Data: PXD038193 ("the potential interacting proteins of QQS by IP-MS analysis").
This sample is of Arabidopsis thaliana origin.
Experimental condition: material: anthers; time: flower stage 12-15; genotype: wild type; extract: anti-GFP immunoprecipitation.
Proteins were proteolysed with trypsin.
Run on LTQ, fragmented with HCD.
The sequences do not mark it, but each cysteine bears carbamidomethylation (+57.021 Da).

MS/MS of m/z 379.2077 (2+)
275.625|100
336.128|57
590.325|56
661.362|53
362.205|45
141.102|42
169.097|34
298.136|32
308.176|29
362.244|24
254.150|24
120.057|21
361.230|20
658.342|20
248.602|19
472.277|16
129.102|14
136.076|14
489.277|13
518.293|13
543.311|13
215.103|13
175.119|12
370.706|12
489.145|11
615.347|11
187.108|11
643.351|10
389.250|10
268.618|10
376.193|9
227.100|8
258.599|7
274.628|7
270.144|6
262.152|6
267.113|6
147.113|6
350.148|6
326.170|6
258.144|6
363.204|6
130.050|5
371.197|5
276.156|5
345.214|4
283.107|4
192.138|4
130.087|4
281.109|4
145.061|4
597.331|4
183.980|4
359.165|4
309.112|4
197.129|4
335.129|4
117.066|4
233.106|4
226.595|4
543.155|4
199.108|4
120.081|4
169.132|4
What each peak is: 147.113 y1; 276.156 y2; 472.277 y4; 543.311 y5; 658.342 y6; 215.103 b2; 129.102 y1-18; 130.087 y1-17; 187.108 a2; 258.144 a3
Best candidate: VDAPVEK
Chance of being right: 80%
Could also be: VDPLGEK [5%]
Observed mass: 756.401 Da